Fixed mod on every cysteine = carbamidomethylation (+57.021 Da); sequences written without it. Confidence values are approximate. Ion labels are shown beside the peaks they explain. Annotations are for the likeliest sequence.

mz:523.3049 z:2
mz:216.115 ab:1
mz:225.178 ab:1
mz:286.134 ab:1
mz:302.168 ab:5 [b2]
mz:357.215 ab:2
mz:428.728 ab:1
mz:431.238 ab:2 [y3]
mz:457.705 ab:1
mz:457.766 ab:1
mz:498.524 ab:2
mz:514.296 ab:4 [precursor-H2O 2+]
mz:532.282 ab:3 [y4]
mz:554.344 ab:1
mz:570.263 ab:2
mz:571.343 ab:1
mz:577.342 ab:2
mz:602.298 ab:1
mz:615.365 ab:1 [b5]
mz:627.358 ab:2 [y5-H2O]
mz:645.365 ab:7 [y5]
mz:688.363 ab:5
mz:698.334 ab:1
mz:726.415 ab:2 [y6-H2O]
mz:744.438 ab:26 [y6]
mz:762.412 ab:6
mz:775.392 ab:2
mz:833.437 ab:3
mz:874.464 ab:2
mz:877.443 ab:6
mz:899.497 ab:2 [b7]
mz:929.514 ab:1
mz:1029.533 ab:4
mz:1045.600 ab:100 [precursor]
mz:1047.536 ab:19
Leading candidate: SK[hydroxyisobutyryl]VITFHK
Estimated confidence: strong, 90%
Modified residues: hydroxyisobutyrylation on K2; Monoisotopic mass: 1044.5968 Da; Error: -1.5 ppm; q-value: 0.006; Taxon: Mus musculus; Specificity: one end was not made by the enzyme

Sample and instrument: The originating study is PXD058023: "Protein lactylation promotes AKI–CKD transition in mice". Source species: Mus musculus. Sample conditions: material: kidney. Protease for the digest: trypsin. The experiment used timsTOF Pro as its mass spectrometer. Where isotope peaks gave a fragment's charge, it was converted to its singly charged m/z.